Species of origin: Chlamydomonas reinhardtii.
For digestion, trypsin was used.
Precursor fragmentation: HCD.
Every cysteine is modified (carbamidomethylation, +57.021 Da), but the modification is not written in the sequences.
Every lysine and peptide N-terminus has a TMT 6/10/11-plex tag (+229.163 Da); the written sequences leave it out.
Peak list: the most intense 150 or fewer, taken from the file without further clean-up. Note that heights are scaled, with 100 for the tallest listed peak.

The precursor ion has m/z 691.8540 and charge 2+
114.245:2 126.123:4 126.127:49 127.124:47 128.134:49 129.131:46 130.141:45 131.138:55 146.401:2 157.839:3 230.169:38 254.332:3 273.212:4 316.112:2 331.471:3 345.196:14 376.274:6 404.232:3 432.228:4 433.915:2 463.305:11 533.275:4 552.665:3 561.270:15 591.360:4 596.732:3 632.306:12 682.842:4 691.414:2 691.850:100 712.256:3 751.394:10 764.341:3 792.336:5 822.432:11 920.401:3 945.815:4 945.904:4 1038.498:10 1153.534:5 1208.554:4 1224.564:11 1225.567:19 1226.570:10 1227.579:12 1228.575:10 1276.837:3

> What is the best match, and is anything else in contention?
DSEACQSK
Match probability: 0.99

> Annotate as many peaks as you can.
691.850 (precursor 2+) | 131.138 (tag reporter) | 128.134 (tag reporter) | 126.127 (tag reporter) | 127.124 (tag reporter) | 129.131 (tag reporter) | 130.141 (tag reporter) | 230.169 (whole tag) | 561.270 (b3) | 345.196 (b1) | 632.306 (b4) | 463.305 (y2) | 822.432 (y5) | 751.394 (y4) | 1038.498 (y7) | 376.274 (y1) | 792.336 (b5) | 432.228 (b2) | 682.842 (precursor-H2O 2+) | 533.275 (a3) | 591.360 (y3) | 126.123 (tag reporter) | 764.341 (a5) | 404.232 (a2) | 920.401 (b6)

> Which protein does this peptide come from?
C-type lectin domain-containing protein (CHLRE_06g309951v5, A0A2K3DRP3), residues 5762 to 5769.

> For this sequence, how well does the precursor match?
m/z calculated: 691.8529. Resulting error: +1.5 ppm.

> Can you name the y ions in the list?
y1, y2, y3, y4, y5 and y7.

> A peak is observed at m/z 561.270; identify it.
The peak at m/z 561.270 is b3: the first 3 residues (DSE), charge 1+.